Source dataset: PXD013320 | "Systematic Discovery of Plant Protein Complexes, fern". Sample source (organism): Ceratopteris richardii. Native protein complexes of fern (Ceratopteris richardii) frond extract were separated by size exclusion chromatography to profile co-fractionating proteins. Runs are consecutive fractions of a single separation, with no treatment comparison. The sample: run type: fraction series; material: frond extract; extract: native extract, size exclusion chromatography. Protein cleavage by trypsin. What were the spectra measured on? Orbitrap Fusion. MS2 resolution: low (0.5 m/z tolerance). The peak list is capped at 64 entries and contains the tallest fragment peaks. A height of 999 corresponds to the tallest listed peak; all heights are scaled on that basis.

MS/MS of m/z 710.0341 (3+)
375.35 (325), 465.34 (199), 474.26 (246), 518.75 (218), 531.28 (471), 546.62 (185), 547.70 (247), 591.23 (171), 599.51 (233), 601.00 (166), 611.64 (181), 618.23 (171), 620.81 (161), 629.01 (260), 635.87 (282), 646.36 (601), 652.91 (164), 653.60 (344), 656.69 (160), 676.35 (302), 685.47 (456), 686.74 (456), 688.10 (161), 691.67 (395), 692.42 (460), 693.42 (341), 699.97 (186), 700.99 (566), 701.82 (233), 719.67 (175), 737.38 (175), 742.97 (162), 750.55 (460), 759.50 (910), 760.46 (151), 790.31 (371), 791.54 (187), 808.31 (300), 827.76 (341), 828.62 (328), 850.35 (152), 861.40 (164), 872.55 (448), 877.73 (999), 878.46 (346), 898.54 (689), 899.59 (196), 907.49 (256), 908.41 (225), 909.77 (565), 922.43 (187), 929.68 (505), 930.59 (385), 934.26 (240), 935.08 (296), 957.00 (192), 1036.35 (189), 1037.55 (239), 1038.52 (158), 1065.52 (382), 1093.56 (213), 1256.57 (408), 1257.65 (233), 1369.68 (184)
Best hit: FYSPLEAVEYGIIDGVIDK (0.99)
Theoretical neutral mass: 2127.0776 Da
Error: +1.4 ppm
Share of listed intensity explained: 48%
Cleavages seen: 13 of 18
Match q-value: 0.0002
Protein: ATP-dependent Clp protease proteolytic subunit (KP509_32G040700, A0A8T2QSP6)
Residues: 245-263
Residues whose order the peaks leave open: F1-Y2, S3-E6, D18-K19
Peak annotations: 877.73 [b16 2+], 759.50 [y7], 646.36 [y6], 909.77 [y17 2+], 929.68 [y9], 531.28 [y5], 685.47 [b12 2+], 872.55 [y8], 1256.57 [b11], 930.59 [y9 isotope], 827.76 [b15 2+], 375.35 [y3], 676.35 [b12-H2O 2+], 808.31 [b7], 629.01 [b11 2+], 907.49 [b8], 474.26 [y4], 934.26 [b17 2+], 1257.65 [b11 isotope], 518.75 [b9 2+], 465.34 [y9 2+], 1036.35 [b9], 1369.68 [b12], 611.64 [y11 2+], 737.38 [b6], 760.46 [y7 isotope]